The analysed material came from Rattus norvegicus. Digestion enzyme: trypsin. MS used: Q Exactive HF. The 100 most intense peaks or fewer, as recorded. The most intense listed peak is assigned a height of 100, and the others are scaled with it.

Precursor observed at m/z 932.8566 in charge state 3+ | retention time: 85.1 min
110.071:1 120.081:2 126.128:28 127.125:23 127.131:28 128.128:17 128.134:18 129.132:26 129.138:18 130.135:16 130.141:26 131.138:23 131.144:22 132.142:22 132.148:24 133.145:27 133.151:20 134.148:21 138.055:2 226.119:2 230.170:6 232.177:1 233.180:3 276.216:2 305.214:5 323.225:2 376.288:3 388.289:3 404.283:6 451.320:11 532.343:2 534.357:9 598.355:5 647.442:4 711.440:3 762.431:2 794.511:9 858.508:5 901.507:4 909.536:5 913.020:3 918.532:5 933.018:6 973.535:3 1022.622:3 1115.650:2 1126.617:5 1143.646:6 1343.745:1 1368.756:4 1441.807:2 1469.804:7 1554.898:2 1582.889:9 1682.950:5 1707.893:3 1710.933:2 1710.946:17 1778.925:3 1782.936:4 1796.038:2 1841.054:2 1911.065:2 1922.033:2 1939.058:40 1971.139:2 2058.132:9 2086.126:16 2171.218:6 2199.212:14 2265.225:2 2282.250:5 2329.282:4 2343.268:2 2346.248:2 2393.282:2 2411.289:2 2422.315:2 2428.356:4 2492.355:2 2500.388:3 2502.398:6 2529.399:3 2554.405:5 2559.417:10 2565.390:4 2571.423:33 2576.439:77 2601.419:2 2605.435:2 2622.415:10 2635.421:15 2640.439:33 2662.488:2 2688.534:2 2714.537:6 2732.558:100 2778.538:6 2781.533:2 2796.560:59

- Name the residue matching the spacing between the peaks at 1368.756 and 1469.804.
  Peak-to-peak difference 101.048; matches threonine (T), residue mass 101.048.

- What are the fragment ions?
  m/z 451.32: y1+ +K[TMTpro]
m/z 598.36: y2+ +M[Oxidation]
m/z 711.44: y3+ +L
m/z 858.51: y4+ +F
m/z 973.54: y5+ +D
m/z 2265.23: y16+
m/z 2393.28: y17+ +Q
m/z 404.28: b1+ +[TMTpro]-V
m/z 532.34: b2+ +Q
m/z 762.43: b4+ +TE
m/z 918.53: b5+ +R
m/z 1143.65: b7+ +PQ
m/z 1368.76: b9+ +PQ
m/z 1469.80: b10+ +T
m/z 1582.89: b11+ +L
m/z 1710.95: b12+ +Q
m/z 1939.06: b14+ +LD
m/z 2086.13: b15+ +F
m/z 2199.21: b16+ +L
m/z 2346.25: b17+ +M[Oxidation]
m/z 534.36: y2-CH4SO+
m/z 647.44: y3-CH4SO+
m/z 794.51: y4-CH4SO+
m/z 909.54: y5-CH4SO+
m/z 1022.62: y6-CH4SO+
m/z 1971.14: y14-CH4SO+
m/z 2329.28: y17-CH4SO+
m/z 901.51: b5-NH3+
m/z 1126.62: b7-NH3+
m/z 1922.03: b14-NH3+
m/z 2282.25: b17-CH4SO+
m/z 376.29: a1+
m/z 1115.65: a7+
m/z 1441.81: a10+
m/z 1554.90: a11+
m/z 1682.95: a12+
m/z 1911.07: a14+
m/z 2058.13: a15+
m/z 2171.22: a16+
m/z 2796.56: parent+
m/z 120.08: Imm-F
m/z 305.21: tag ion
m/z 126.13: reporter ion
m/z 127.13: reporter ion
m/z 127.13: reporter ion
m/z 128.13: reporter ion
m/z 128.13: reporter ion
m/z 129.13: reporter ion
m/z 129.14: reporter ion
m/z 130.14: reporter ion
m/z 130.14: reporter ion
m/z 131.14: reporter ion
m/z 131.14: reporter ion
m/z 132.14: reporter ion
m/z 132.15: reporter ion
m/z 133.15: reporter ion
m/z 133.15: reporter ion
m/z 134.15: reporter ion

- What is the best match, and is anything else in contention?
  [TMTpro]-VQTERPQPQTLQLDFLM[Oxidation]K[TMTpro]
Probability: 99%

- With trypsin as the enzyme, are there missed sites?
  Missed cleavages: none.